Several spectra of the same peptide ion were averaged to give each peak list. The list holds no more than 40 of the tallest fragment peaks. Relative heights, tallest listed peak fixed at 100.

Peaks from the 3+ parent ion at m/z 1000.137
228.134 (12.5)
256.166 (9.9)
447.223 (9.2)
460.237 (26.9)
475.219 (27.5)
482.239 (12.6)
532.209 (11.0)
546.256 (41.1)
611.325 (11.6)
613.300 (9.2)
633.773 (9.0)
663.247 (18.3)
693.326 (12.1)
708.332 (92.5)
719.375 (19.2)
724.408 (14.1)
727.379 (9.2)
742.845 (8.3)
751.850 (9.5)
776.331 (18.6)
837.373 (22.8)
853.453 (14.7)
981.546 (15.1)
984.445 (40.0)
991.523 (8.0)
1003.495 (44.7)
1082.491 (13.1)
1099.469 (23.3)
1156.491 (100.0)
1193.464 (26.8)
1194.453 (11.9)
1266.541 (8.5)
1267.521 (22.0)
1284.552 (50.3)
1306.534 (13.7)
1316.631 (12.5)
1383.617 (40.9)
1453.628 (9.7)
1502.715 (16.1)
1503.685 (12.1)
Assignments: 482.239 [y(4)], 708.332 [y(6)], 837.373 [y(7)], 984.445 [y(8)], 1099.469 [y(9)], 1156.491 [y(10)], 1284.552 [y(11)], 1383.617 [y(12)], 532.209 [b(5)], 663.247 [b(6)], 776.331 [b(7)], 1003.495 [b(9)], 1316.631 [b(12)], 1502.715 [b(13)], 751.850 [b(13)^2+], 1266.541 [y(11)-18], 1267.521 [y(11)-17], 633.773 [y(11)-18^2+], 742.845 [b(13)-18^2+], 228.134 [int VQ], 613.300 [int PQ[Deamidated]SWI]
Matches:
1) AMEEAMIKVPQ[Deamidated]SWIVQGDFEPESGYR	0.70
2) AMEEAMIKVPESWIVQGDFEPESGYR	0.25

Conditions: This one is from Escherichia coli. Ion dissociation was performed by HCD.